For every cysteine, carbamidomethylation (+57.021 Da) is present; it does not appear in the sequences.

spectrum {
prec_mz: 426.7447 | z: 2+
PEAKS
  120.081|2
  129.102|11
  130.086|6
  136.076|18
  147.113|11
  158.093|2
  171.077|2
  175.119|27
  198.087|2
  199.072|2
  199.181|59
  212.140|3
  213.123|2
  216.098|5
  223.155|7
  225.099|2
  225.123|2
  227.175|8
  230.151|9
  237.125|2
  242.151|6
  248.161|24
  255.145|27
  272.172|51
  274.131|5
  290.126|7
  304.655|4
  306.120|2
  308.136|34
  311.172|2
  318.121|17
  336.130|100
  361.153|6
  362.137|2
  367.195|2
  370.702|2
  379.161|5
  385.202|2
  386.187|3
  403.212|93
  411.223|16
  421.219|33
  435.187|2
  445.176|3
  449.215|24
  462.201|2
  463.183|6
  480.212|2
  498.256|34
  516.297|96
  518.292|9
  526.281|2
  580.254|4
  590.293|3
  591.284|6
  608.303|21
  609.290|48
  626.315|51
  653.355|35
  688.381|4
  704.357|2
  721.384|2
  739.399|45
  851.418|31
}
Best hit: LLQSYTK
P(correct): 0.99
Not ruled out: none found
Modified residues: none; Chemical formula: C39H65N9O12; Calculated mass: 851.4753 Da; Share of listed intensity explained: 36%; Bond coverage: 6 of 6; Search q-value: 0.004; Observed mass: 851.475 Da
Matched peaks:
- y1-H2O, 129.102
- y1-NH3, 130.086
- imm. Y, 136.076
- y1, 147.113
- a2, 199.181
- b2, 227.175
- y2-H2O, 230.151
- y2, 248.161
- y5-H2O++, 304.655
- internal QSY-H2O, 361.153
- internal QSY, 379.161
- y3, 411.223
- internal QSYT, 480.212
- y4, 498.256
- y5-H2O, 608.303
- y5-NH3, 609.290
- y5, 626.315
- y6-H2O, 721.384
- y6, 739.399

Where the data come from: Species in the dataset: Spodoptera frugiperda and Trichoplusia ni. Conditions of this sample: strain: High Five; material: cells; extract: tryptic peptides, high pH reversed-phase prefractionated; method: MaxQuant Andromeda peak list, HCD FTMS. Protease: trypsin. These are deconvoluted peaks, so an ion of higher charge, the precursor included, can appear at its 1+ m/z.